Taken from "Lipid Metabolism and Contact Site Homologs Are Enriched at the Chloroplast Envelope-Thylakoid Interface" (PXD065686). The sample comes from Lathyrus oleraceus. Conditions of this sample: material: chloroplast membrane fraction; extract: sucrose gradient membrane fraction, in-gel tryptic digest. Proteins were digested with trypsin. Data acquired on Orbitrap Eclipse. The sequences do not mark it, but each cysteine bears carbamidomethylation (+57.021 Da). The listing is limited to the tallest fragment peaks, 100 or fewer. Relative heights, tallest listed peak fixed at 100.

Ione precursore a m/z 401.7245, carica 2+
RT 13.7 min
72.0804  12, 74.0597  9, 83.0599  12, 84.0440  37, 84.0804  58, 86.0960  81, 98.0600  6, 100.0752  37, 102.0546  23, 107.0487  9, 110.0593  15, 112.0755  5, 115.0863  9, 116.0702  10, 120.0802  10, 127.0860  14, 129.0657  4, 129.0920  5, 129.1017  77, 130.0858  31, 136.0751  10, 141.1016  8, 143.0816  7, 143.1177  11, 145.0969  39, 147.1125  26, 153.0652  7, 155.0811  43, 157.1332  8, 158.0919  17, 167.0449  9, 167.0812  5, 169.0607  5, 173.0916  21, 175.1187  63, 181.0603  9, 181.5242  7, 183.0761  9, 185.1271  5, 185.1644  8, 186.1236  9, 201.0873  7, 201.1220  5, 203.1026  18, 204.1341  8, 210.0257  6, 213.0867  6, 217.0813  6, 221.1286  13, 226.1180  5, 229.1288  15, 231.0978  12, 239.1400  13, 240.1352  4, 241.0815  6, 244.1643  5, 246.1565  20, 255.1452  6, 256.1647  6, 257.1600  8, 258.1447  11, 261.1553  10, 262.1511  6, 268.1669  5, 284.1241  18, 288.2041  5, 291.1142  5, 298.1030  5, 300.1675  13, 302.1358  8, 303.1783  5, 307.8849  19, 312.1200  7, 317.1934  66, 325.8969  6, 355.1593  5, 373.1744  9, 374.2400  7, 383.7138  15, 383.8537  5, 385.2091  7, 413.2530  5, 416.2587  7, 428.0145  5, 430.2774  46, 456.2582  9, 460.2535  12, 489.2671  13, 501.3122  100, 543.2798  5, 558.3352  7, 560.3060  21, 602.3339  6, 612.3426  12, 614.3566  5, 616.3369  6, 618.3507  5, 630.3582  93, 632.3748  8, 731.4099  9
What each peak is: 74.06 (imm(T)), 84.04 (imm(E-H2O)), 86.10 (imm(L/I)), 102.05 (imm(E)), 115.09 (int. AA-CO), 143.08 (int. AA), 145.10 (a(2)), 155.08 (b(2)-H2O), 157.13 (int. AI-CO), 158.09 (y(1)-NH3), 173.09 (b(2)), 175.12 (y(1)), 183.08 (int. EA-H2O), 185.13 (int. AI), 201.09 (int. EA), 203.10 (int. TE-CO), 213.09 (int. TE-H2O), 229.13 (y(2)-NH3), 231.10 (int. TE), 246.16 (y(2)), 256.16 (int. AIA), 284.12 (b(3)-H2O), 300.17 (y(3)-NH3), 302.14 (b(3)), 317.19 (y(3)), 355.16 (b(4)-H2O), 373.17 (b(4)), 385.21 (int. EAIA), 413.25 (y(4)-NH3), 430.28 (y(4)), 501.31 (y(5)), 612.34 (y(6)-H2O), 630.36 (y(6)), 731.41 (y(7))
Best candidate: ATEAIAAR - near certain, 99%
Modified residues: none; Formula: C33H59N11O12; Calculated monoisotopic mass: 801.4345 Da; Error: -0.0 ppm; Bonds covered: 7 of 7; From protein: Peroxisomal and mitochondrial division factor 2-like (KIW84_020424, A0A9D5B7B8); Precursor neutral mass: 801.434 Da; Order not shown by the fragments: none